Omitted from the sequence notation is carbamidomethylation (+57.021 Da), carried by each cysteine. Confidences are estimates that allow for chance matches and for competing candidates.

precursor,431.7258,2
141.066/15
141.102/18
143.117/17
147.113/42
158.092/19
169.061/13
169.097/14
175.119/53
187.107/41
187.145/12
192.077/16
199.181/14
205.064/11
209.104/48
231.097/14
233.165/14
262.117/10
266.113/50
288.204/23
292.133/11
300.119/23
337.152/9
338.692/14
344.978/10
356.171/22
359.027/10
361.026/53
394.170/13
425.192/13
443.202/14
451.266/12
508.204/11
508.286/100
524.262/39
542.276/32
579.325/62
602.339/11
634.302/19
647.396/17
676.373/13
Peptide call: EGPAGYLR (0.99)
PTMs: none; Molecular formula: C38H59N11O12; Precursor mass error: +3.0 ppm; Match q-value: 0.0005; Taxon: Rattus norvegicus; Observed mass: 861.437 Da; Order taken from the database: E1-G2
What each peak is:
* 508.286 = y4+
* 579.325 = y5+
* 175.119 = y1+
* 266.113 = b3-H2O+
* 288.204 = y2+
* 158.092 = y1-NH3+
* 141.102 = internal PA-CO
* 169.097 = internal PA
* 338.692 = y6++
* 169.061 = b2-H2O+
* 676.373 = y6+
* 394.170 = b5-H2O+
* 451.266 = y3+
* 337.152 = b4-H2O+

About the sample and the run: Source species: Rattus norvegicus. Sample conditions: strain: Sprague-Dawley; material: liver; treatment: none (standard diet alone); dose: 0 mg/kg body weight; medium: standard diet; time: 12 weeks. Digest: trypsin. Acquisition: HCD on Q Exactive.